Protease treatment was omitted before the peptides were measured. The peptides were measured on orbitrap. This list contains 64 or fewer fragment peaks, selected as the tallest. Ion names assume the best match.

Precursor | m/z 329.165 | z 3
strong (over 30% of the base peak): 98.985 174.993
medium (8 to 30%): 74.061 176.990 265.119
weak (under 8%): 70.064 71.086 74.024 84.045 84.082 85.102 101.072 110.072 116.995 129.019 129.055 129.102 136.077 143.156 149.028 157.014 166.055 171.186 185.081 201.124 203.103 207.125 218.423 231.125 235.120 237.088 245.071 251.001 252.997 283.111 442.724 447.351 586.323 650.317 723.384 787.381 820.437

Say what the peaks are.
a1: 74.061
y2: 265.119
imm. P: 70.064
imm. E-H2O: 84.045
imm. H: 110.072
y1: 166.055
b7: 820.437
y6-CH4SO: 723.384
imm. K-NH3: 84.082
y6: 787.381
y5: 650.317
y2-CH4SO: 201.124
y5-CH4SO: 586.323
y7²⁺: 442.724
imm. Q: 101.072

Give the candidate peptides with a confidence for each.
TPHEKQVM[+15.9949] (prob. 99%)

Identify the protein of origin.
Spliceosome RNA helicase DDX39B (DDX39B, Q13838), residues 218 to 225.

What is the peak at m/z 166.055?
The ion at m/z 166.055 is y1, corresponding to the last residue (M), charge 1+.

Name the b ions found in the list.
b7.

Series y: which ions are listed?
y1, y2, y5, y6 and y7.